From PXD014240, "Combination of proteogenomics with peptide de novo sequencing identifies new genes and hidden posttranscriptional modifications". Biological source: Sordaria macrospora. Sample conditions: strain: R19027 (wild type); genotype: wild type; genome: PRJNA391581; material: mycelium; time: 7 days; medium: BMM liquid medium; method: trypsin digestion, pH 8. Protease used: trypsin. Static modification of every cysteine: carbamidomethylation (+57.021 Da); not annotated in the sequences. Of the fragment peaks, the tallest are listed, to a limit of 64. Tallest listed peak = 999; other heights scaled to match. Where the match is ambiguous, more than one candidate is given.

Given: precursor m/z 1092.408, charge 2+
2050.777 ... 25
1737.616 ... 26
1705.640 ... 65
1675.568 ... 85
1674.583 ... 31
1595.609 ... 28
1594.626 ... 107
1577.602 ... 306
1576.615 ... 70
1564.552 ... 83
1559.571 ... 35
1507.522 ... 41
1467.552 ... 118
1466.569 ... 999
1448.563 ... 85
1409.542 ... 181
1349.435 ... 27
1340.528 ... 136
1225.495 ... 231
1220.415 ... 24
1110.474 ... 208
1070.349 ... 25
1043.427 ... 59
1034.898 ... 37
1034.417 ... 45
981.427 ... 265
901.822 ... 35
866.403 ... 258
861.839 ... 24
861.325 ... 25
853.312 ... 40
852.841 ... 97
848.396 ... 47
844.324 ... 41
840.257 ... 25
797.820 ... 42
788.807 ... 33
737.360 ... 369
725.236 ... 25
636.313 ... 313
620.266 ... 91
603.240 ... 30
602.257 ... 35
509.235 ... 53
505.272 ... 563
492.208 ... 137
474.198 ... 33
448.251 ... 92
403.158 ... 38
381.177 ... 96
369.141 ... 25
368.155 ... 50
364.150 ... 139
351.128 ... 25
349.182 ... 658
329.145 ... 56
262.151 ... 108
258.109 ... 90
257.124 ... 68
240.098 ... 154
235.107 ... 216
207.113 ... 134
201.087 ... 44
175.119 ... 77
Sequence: YAEQQGS[Phospho]DDEDETMGVSSR
Match probability: 0.99
Bond coverage: 17 of 18
Observed mass: 2182.801 Da
Order taken from the database: Y1-A2
Assignments: 175.119: y1, 262.151: y2, 349.182: y3, 448.251: y4, 505.272: y5, 636.313: y6, 737.360: y7, 866.403: y8, 981.427: y9, 1110.474: y10, 1225.495: y11, 1340.528: y12, 1507.522: y13, 1564.552: y14, 235.107: b2, 364.150: b3, 492.208: b4, 620.266: b5, 848.396: y8-H2O, 1409.542: y13-H3PO4, 1466.569: y14-H3PO4, 1594.626: y15-H3PO4, 1674.583: y15-H2O, 1675.568: y15-NH3, 797.820: y15-H3PO4++, 861.839: y16-H3PO4++, 901.822: y16-H2O++, 474.198: b4-H2O, 602.257: b5-H2O, 603.240: b5-NH3, 207.113: a2, 1043.427: parent-H3PO4++, 201.087: int(AE), 240.098: int(EQ-H2O), 257.124: int(QQ), 258.109: int(EQ), 329.145: int(AEQ)